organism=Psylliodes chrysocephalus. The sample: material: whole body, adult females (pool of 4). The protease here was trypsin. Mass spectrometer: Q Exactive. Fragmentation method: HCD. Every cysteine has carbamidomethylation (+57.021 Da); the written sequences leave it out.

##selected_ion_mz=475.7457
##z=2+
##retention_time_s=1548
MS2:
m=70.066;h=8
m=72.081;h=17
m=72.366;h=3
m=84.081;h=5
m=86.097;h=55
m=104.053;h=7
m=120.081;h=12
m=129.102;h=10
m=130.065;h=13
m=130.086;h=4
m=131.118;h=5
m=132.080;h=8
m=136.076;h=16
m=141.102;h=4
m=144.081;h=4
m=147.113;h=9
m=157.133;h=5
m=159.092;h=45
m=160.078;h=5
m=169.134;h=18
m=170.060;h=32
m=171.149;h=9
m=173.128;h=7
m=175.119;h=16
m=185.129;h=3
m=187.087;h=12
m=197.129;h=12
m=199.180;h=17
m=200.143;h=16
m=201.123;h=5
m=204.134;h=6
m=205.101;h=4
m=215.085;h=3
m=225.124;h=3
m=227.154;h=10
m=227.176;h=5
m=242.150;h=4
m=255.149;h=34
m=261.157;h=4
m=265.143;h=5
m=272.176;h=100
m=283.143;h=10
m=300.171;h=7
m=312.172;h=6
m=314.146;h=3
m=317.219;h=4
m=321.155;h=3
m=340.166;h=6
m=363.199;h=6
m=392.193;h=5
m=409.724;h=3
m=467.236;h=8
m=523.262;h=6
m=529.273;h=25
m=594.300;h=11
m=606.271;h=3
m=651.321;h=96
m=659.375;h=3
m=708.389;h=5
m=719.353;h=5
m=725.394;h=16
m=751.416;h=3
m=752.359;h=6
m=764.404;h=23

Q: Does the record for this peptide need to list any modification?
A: No reportable modification.

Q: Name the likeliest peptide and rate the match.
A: WIGANAYR 99%

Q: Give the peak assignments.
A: Imm-L/I 86.097 | Imm-Y 136.076 | Imm-W 159.092 | y1 175.119 | IGA internal 242.150 | a2 272.176 | b2 300.171 | GANA internal 314.146 | y2-NH3 321.155 | y3-NH3 392.193 | p-NH3++ 467.236 | y4 523.262 | y5 594.300 | y6 651.321 | y7 764.404